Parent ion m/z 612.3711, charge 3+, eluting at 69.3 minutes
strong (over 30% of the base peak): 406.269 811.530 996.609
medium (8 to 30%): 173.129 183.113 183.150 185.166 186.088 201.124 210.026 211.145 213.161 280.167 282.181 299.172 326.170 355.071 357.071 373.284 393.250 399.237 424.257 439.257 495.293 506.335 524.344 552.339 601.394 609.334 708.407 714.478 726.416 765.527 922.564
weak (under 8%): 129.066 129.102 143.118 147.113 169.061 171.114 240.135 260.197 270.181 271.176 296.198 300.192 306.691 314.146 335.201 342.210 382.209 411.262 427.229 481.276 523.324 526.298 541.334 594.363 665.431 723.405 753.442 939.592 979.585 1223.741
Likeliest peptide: VTVLGAAGGIGQPLS[Formyl]LLLK [0.85]
Mods: formylation on S15 | Chemical formula: C84H147N21O24 | Theoretical neutral mass: 1834.0928 Da | Mass error: -0.7 ppm | Matched intensity: 70% | Backbone bonds with an ion: 13 of 18 | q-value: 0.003 | Organism: Gibberella zeae | Neutral mass: 1834.091 Da
What each peak is:
| m/z | ion |
|---|---|
| 811.530 | y7 |
| 996.609 | y9 |
| 406.269 | y7++ |
| 282.181 | b3-H2O |
| 439.257 | internal PLS[Formyl]L |
| 708.407 | b9-H2O |
| 552.339 | internal PLS[Formyl]LL |
| 201.124 | b2 |
| 183.113 | b2-H2O |
| 714.478 | y6 |
| 601.394 | y5 |
| 186.088 | internal GQ |
| 213.161 | internal VL |
| 183.150 | internal PL-CO |
| 211.145 | internal PL |
| 173.129 | a2 |
| 185.166 | internal VL-CO |
| 726.416 | b9 |
| 373.284 | y3 |
| 922.564 | y8-NH3 |
| 326.170 | internal PLS[Formyl] |
| 299.172 | internal IGQ |
| 541.334 | b6 |
| 147.113 | y1 |
| 129.066 | internal GA |
| 594.363 | b7-H2O |
| 171.114 | internal LG |
| 260.197 | y2 |
| 300.192 | b3 |
| 523.324 | b6-H2O |
| 1223.741 | y12 |
| 979.585 | y9-NH3 |
| 129.102 | y1-H2O |
| 143.118 | internal LG-CO |
| 939.592 | y8 |
| 270.181 | internal VLG |

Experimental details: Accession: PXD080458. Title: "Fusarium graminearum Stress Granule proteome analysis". The sample is from Fusarium graminearum. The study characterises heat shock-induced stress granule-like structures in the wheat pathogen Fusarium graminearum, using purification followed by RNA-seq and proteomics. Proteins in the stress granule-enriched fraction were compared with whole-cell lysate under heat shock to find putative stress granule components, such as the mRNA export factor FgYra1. Sample details: extract: stress granule-enriched fraction. Peptides were produced with trypsin as the protease. What were the spectra measured on? Q Exactive.